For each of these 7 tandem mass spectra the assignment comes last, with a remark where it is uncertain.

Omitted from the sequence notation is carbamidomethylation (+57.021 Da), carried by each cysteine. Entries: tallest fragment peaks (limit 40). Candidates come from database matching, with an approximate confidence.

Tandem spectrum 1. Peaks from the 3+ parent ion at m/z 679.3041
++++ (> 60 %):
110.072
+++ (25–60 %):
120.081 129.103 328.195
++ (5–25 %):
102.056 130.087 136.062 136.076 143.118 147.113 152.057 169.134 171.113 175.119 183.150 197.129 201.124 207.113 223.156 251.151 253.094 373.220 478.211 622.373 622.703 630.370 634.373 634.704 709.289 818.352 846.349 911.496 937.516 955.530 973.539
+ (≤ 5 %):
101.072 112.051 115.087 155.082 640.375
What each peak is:
  175.119 y1
  373.220 y3
  251.151 b2
  709.289 b6
  846.349 b7
  955.530 y9-H3PO4
  223.156 a2
  818.352 a7
  110.072 H immonium
Proposed sequence: HLDDNNHHPVT(ph)TTTPTR, long shot, 25% or HLDDNNHHPVTTTT(ph)PTR, long shot, 25% or HLDDNNHHPVTT(ph)TTPTR, long shot, 20% or HLDDNNHHPVTTT(ph)TPTR, long shot, 10%

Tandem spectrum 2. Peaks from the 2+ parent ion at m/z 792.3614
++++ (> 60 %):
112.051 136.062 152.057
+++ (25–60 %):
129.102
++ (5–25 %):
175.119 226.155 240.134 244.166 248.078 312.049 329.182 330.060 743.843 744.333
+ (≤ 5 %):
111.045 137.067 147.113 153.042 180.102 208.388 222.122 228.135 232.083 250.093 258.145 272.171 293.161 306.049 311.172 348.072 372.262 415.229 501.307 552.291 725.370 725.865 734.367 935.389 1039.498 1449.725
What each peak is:
  147.113 y1
  244.166 y2
  372.262 y3
  501.307 y4
  258.145 b2
  329.182 b3
  129.102 y1-H2O
  226.155 y2-H2O
  240.134 b2-H2O
  311.172 b3-H2O
Proposed sequence: EKAT(ph)SDEEIEKPK, toss-up, 45% or EKATS(ph)DEEIEKPK, toss-up, 45%

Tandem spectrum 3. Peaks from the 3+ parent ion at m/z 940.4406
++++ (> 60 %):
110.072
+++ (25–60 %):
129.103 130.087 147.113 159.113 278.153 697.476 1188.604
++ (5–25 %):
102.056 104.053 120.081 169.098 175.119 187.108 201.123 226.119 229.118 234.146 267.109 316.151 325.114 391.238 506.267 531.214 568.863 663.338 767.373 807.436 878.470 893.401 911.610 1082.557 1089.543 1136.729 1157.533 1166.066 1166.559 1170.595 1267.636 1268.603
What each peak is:
  147.113 y1
  278.153 y2
  391.238 y3
  506.267 y4
  807.436 y7
  878.470 y8
  1082.557 y10
  1267.636 y12
  767.373 y14(2+)
  1157.533 b22(2+)
  129.103 y1-H2O
  130.087 y1-NH3
  1089.543 b11-H3PO4
  1188.604 b12-H3PO4
  663.338 b13-H3PO4(2+)
  1166.066 b23-H3PO4(2+)
  102.056 a1
  169.098 internal PA
  201.123 internal SI
  229.118 internal ID
  267.109 internal HE
  316.151 internal SID
  104.053 M immonium
  110.072 H immonium
  120.081 F immonium
  1166.559 b23-H3PO4(2+) 13C
Proposed sequence: ESGS(ph)PAPREPVVHEGQGFATSIDLMK, likely, 75% or ES(ph)GSPAPREPVVHEGQGFATSIDLMK, long shot, 15%

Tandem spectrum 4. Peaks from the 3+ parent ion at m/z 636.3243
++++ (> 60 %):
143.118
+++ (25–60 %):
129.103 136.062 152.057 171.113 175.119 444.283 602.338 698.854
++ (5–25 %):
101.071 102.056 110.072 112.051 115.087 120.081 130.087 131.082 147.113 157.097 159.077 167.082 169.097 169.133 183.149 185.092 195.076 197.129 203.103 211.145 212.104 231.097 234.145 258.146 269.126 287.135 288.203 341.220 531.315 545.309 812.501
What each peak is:
  147.113 y1
  234.145 y2
  444.283 y4
  531.315 y5
  171.113 b2
  129.103 y1-H2O
  130.087 y1-NH3
  143.118 a2
  269.126 internal GTQ-H2O
  287.135 internal GTQ
  101.071 Q immonium
  102.056 E immonium
Proposed sequence: AVTEGTQLNT(ph)PLASPLSK, likely, 75% or AVTEGT(ph)QLNTPLASPLSK, long shot, 10% or AVT(ph)EGTQLNTPLASPLSK, long shot, 5%

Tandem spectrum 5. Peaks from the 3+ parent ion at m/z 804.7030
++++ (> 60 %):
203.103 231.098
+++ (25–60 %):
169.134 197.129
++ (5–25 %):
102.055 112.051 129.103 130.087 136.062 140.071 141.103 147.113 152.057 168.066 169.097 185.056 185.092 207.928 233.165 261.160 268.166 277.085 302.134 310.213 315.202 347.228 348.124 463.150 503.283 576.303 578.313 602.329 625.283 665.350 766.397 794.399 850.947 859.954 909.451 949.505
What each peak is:
  147.113 y1
  347.228 y3
  578.313 y6
  665.350 y7
  766.397 y8
  231.098 b2
  302.134 b3
  129.103 y1-H2O
  130.087 y1-NH3
  503.283 y5-H2O
  203.103 a2
  141.103 internal AP-CO
  169.097 internal AP
  169.134 internal PV-CO
  197.129 internal PV
  268.166 internal APV
  310.213 internal PVL
  102.055 E immonium
Proposed sequence: TEAPVLSASQSKS(ph)S(ph)LTSGSSSIK, long shot, 15% or TEAPVLSASQS(ph)KSS(ph)LTSGSSSIK, long shot, 15% or TEAPVLSASQS(ph)KS(ph)SLTSGSSSIK, long shot, 10% or TEAPVLS(ph)ASQSKSS(ph)LTSGSSSIK, long shot, 10%

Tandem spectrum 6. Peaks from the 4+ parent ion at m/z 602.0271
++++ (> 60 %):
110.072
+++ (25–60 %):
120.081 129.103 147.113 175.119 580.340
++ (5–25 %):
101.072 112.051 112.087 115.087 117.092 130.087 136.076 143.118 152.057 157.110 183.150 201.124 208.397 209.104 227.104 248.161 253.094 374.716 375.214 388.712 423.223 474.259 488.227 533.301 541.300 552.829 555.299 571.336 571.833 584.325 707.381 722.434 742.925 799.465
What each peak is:
  147.113 y1
  248.161 y2
  474.259 y4
  129.103 y1-H2O
  130.087 y1-NH3
  388.712 b7-H3PO4(2+)
  555.299 b10-H3PO4(2+)
  110.072 H immonium
  112.087 R-NH3 immonium
  120.081 F immonium
Proposed sequence: RLS(ph)GKDHSFVGGDAAHDTPETK, toss-up, 45% or RLSGKDHS(ph)FVGGDAAHDTPETK, long shot, 10%

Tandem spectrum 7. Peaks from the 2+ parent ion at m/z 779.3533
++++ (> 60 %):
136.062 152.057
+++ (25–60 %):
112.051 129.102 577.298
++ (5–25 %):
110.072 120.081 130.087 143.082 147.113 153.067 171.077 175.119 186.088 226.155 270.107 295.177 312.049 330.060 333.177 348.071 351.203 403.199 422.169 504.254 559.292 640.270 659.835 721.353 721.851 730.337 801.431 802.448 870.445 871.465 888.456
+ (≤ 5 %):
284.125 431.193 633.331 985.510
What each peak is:
  147.113 y1
  351.203 y3
  577.298 y5
  802.448 y7
  186.088 b2
  129.102 y1-H2O
  130.087 y1-NH3
  559.292 y5-H2O
  871.465 y8-H3PO4
  985.510 y9-H3PO4
  270.107 b3-NH3
  284.125 internal PEG
  431.193 internal PEGF
  120.081 F immonium
Proposed sequence: QGTSTNS(ph)PKPEGFK, very likely, 95%

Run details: The sample derives from Neurospora crassa. The protein sample was treated with trypsin for digestion. The experiment used Q Exactive as its mass spectrometer.